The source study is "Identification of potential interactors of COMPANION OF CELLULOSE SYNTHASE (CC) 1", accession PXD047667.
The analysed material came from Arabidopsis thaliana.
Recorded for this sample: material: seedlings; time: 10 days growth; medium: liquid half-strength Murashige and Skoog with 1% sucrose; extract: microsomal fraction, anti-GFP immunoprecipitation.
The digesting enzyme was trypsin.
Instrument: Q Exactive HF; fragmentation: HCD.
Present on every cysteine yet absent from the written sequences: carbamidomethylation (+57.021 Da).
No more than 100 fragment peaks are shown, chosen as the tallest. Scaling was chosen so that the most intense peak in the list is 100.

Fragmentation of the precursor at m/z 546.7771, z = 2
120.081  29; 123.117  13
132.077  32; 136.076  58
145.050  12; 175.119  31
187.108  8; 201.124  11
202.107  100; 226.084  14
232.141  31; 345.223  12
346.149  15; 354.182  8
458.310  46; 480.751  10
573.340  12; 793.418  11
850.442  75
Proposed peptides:
  NQGGYDLLGR, very high, 99%
Modified residues: none
Calculated mass: 1091.5360 Da
Matched intensity: 57%
Bond coverage: 7 of 9
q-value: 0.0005
Precursor neutral mass: 1091.540 Da
Order not fixed by the main ion series: N1-Q2, G4-Y5
Marked peaks: 136.08 = imm. Y; 175.12 = y1+; 226.08 = b2-NH3+; 232.14 = y2+; 345.22 = y3+; 458.31 = y4+; 480.75 = y9-H2O++; 573.34 = y5+; 793.42 = y7+; 850.44 = y8+